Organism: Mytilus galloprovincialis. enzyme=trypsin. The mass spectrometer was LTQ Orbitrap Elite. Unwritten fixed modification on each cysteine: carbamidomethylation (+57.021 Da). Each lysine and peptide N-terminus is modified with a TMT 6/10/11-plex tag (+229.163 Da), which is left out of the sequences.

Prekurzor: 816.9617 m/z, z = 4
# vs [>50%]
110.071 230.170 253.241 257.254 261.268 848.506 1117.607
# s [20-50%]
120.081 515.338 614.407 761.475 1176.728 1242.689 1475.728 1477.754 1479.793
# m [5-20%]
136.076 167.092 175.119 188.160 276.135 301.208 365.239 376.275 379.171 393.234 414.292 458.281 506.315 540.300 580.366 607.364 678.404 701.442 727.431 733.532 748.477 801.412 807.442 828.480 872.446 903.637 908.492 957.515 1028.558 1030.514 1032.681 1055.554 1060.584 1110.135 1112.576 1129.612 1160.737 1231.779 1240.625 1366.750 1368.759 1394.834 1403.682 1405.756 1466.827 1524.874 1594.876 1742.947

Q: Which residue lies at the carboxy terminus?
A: K = lysine.

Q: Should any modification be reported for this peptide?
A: Nope.

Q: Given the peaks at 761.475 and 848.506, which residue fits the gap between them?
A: They sit 87.031 apart, and that matches serine (S) (residue mass 87.032).

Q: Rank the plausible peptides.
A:
#1 AITVFSPDGHLFQVEYAQEAVKK - 99%

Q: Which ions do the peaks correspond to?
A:
whole tag	230.170
b6	848.506
b9	1117.607
imm. H	110.071
b5	761.475
b4	614.407
imm. F	120.081
b3	515.338
y1	376.275
b8	1060.584
y7	1231.779
y5	1032.681
y6	1160.737
y2	733.532
b1	301.208
y4	903.637
b2	414.292
y8	1394.834
y20-H2O++	1366.750
imm. Y	136.076

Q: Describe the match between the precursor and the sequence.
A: The theoretical value, m/z 816.9613, yields a relative error of +0.4 ppm.

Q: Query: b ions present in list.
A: b1, b2, b3, b4, b5, b6, b8 and b9.

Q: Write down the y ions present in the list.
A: y1, y2, y4, y5, y6, y7 and y8.